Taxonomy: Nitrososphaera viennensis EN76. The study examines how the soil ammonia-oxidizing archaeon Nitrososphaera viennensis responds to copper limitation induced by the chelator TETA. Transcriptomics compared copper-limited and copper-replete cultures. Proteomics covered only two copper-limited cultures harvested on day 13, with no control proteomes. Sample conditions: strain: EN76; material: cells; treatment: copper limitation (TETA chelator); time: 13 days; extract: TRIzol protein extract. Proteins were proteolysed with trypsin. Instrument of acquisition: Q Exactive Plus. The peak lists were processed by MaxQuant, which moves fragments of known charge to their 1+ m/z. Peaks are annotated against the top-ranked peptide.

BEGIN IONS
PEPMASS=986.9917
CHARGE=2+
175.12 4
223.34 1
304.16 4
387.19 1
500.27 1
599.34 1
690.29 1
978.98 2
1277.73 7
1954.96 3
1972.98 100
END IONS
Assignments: y1 +R at 175.12 | y2 +E at 304.16 | y5 +PC[Carbamidomethyl]E at 690.29 | b9^2 at 500.27 | precursor at 1972.98
Leading candidate: ESVITIARENGIPC[Carbamidomethyl]EER
ID confidence: 0.90
Other candidates: nothing close
PTMs: carbamidomethylation on C14
Theoretical neutral mass: 1971.9684 Da
Error: +0.2 ppm
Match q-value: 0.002
Protein: Branched-chain-amino-acid aminotransferase (ilvE2, A0A060HII9)
Protein's organism: Nitrososphaera viennensis